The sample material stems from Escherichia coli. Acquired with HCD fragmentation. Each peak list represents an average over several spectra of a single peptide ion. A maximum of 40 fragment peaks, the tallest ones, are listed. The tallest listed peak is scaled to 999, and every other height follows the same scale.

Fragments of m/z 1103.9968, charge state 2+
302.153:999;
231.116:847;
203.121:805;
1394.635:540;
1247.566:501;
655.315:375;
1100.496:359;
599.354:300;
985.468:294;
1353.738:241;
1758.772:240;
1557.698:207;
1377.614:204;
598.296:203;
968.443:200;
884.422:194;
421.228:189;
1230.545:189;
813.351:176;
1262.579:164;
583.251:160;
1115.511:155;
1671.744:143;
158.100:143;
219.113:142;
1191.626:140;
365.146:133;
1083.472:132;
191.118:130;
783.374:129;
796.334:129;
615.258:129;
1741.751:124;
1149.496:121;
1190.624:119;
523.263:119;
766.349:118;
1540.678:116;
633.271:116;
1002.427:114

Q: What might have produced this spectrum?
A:
* MVAFSNYFFDTTQGHSQIN - very strong

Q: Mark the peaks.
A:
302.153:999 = b(3);
231.116:847 = b(2);
203.121:805 = a(2);
1394.635:540 = y(12);
1247.566:501 = y(11);
655.315:375 = y(6);
1100.496:359 = y(10);
599.354:300 = ?;
985.468:294 = y(9);
1353.738:241 = ?;
1758.772:240 = y(15);
1557.698:207 = y(13);
1377.614:204 = y(12)-NH3;
598.296:203 = y(5);
968.443:200 = y(9)-NH3;
884.422:194 = y(8);
421.228:189 = ?;
1230.545:189 = y(11)-NH3;
813.351:176 = ?;
1262.579:164 = ?;
583.251:160 = ?;
1115.511:155 = ?;
1671.744:143 = y(14);
158.100:143 = ?;
219.113:142 = internal AF;
1191.626:140 = ?;
365.146:133 = internal SNY;
1083.472:132 = y(10)-NH3;
191.118:130 = internal AF-CO;
783.374:129 = y(7);
796.334:129 = b(7)-NH3;
615.258:129 = ?;
1741.751:124 = y(15)-NH3;
1149.496:121 = ?;
1190.624:119 = ?;
523.263:119 = ?;
766.349:118 = y(7)-NH3;
1540.678:116 = y(13)-NH3;
633.271:116 = b(6)-NH3;
1002.427:114 = ?

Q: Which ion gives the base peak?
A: The ion observed at m/z 302.153 is b(3). It represents the first 3 residues (MVA), charge 1+.

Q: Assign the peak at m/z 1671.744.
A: That's y(14) at m/z 1671.744, in other words the last 14 residues (NYFFDTTQGHSQIN), charge 1+.

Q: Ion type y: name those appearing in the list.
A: y5, y6, y7, y8, y9, y10, y11, y12, y13, y14 and y15.